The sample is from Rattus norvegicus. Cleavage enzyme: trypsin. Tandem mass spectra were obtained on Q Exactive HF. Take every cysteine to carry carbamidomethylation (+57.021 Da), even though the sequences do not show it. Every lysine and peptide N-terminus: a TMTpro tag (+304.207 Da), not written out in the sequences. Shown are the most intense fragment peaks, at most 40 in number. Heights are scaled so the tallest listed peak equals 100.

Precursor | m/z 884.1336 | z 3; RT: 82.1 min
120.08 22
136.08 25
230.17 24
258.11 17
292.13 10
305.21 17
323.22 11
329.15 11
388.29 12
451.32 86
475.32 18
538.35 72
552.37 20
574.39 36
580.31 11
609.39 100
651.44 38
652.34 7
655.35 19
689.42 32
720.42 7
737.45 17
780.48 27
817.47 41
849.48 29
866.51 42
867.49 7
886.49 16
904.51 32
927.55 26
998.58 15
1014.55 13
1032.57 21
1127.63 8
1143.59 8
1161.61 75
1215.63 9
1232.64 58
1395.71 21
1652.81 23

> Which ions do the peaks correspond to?
451.32 = y1, 538.35 = y2, 651.44 = y3, 780.48 = y4, 927.55 = y5, 998.58 = y6, 1127.63 = y7, 475.32 = b2, 574.39 = b3, 689.42 = b4, 817.47 = b5, 904.51 = b6, 1032.57 = b7, 1161.61 = b8, 1232.64 = b9, 1395.71 = b10, 1652.81 = b12, 886.49 = b6-H2O, 1014.55 = b7-H2O, 1143.59 = b8-H2O, 1215.63 = b9-NH3, 258.11 = int(QQ(+0.98)), 292.13 = int(YQ), 329.15 = int(QQ(+0.98)A), 120.08 = imm F, 136.08 = imm Y, 305.21 = cleaved tag

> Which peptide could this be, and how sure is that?
GIVDQSQQ(+0.98)AYQEAFEISK
P(correct): 99%

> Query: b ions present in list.
b2, b3, b4, b5, b6, b7, b8, b9, b10 and b12.